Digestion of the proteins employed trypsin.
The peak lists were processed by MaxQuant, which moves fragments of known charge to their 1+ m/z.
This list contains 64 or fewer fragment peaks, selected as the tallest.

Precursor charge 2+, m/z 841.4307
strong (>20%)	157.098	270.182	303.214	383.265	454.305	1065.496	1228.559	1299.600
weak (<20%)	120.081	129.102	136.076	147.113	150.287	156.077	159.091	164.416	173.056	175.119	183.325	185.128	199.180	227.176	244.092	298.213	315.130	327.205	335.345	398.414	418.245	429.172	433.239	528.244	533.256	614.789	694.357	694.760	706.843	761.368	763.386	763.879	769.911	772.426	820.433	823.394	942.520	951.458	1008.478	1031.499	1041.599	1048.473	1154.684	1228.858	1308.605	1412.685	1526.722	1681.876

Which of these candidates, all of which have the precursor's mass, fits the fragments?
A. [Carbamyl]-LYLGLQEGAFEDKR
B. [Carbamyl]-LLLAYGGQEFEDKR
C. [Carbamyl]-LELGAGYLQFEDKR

Answer: B
How many b and y ions does each candidate match? 8 for A, 19 for B and 6 for C.

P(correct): 85%
Ion assignments:
120.081	F immonium
129.102	a1
136.076	Y immonium
157.098	b1
175.119	y1
185.128	internal-LA
199.180	internal-LL-CO
227.176	internal-LL
270.182	b2
298.213	internal-LLA
303.214	y2
315.130	internal-GQE
383.265	b3
418.245	y3
454.305	b4
533.256	y9^2+
614.789	y10^2+
694.357	y5
706.843	y12^2+
763.386	y13^2+
823.394	y6
951.458	y7
1008.478	y8
1048.473	y9-NH3
1065.496	y9
1228.559	y10
1299.600	y11
1412.685	y12